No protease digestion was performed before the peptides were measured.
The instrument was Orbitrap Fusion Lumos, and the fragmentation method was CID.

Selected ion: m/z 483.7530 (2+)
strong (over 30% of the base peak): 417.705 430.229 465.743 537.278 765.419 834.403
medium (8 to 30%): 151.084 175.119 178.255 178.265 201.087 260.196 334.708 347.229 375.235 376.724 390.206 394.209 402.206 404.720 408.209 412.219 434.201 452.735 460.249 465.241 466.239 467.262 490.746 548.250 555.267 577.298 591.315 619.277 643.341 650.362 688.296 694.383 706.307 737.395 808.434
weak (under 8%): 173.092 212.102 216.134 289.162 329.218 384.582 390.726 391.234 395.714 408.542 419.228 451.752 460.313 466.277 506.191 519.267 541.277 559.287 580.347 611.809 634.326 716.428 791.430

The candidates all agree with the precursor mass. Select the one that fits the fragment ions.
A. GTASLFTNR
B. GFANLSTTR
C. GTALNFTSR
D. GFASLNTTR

A, GTASLFTNR.

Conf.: secure, 99%
Fragment matches: 175.119 = y_1; 212.102 = b_3-H2O; 289.162 = y_2; 390.206 = y_3; 395.714 = y_7-H2O²⁺; 404.720 = y_7²⁺; 412.219 = b_5-H2O; 419.228 = int. ASLF; 430.229 = b_5; 519.267 = y_4-H2O; 537.278 = y_4; 559.287 = b_6-H2O; 577.298 = b_6; 650.362 = y_5; 737.395 = y_6; 808.434 = y_7
Further peaks fit a co-eluting peptide: AEASM[+15.9949]ISKL (2+, m/z 483.25): 201.087 = b_2; 260.196 = y_2; 347.229 = y_3; 460.313 = y_4; 506.191 = b_5; 619.277 = b_6; 694.383 = y_6; 706.307 = b_7; 765.419 = y_7; 834.403 = b_8